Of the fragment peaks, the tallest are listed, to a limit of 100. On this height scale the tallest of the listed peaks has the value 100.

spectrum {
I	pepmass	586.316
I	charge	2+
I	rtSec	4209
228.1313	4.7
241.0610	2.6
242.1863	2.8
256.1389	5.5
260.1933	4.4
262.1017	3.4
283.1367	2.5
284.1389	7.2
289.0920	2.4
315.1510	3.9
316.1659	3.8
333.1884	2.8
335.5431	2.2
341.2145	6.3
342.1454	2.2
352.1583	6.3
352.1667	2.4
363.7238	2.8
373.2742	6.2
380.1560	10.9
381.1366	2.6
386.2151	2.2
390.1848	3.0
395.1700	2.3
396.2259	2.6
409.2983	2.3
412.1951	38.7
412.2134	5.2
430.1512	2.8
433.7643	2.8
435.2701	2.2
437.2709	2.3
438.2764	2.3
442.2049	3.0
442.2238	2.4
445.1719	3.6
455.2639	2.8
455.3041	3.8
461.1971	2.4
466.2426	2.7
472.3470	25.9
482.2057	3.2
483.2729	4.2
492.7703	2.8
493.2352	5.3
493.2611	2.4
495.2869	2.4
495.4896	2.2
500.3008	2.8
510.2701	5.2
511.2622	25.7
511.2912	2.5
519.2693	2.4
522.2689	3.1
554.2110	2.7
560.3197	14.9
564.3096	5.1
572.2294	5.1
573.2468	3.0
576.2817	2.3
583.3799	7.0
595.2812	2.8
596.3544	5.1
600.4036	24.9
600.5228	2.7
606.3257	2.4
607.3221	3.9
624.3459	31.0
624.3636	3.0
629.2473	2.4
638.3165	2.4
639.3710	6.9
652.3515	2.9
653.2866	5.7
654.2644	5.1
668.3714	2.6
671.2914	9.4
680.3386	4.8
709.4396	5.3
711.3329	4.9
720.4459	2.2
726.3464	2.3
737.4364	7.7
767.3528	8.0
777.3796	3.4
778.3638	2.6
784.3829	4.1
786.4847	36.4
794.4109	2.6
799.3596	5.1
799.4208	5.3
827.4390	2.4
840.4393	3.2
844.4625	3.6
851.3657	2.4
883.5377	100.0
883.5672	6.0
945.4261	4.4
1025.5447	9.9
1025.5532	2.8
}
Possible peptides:
1. GAC[Carbamidomethyl]PWQVLLK - 99%
PTMs: carbamidomethylation on C3
Calculated monoisotopic mass: 1170.6220 Da
Cleavages seen: 6 of 9
Protein match: Coagulation factor VIIi (F7, A0A673XN56)
Precursor neutral mass: 1170.617 Da
Explained peaks: y7 at 883.5377; internal PWQ at 412.1951; y6 at 786.4847; internal PWQVL at 624.3459; y4 at 472.3470; internal PWQV at 511.2622; y5 at 600.4036; y5-NH3 at 583.3799; internal QVL at 341.2145; y3 at 373.2742; b5 at 572.2294; b7 at 799.3596; y2 at 260.1933; y7-NH3^2 at 433.7643; y2-H2O at 242.1863; b5-H2O at 554.2110; b3 at 289.0920

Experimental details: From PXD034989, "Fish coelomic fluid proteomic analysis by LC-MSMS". Enzyme used for proteolysis: trypsin. Instrument for these spectra: timsTOF Pro.